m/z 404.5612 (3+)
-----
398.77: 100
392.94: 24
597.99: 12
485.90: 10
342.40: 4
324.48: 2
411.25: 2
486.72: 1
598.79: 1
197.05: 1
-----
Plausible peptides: {"QLWTPWKPR": "fairly high, 90%"}
Modified residues: none; Calculated monoisotopic mass: 1210.6611 Da; Error: +0.5 ppm; Intensity explained: 88%; Cleavages seen: 3 of 8; Measured neutral mass: 1210.662 Da; Order taken from the database: Q1-L2, P5-R9
Peak labels:
398.77 → parent-H2O+++
392.94 → y6++
485.90 → y7++
342.40 → y5++

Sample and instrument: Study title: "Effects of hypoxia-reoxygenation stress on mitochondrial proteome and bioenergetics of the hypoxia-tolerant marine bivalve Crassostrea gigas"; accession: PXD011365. The sample originates from Magallana gigas. Sample details: material: gill mitochondria; extract: phosphoprotein-enriched mitochondrial proteins. Enzyme used for proteolysis: trypsin. Fragment tolerance: 0.5 m/z.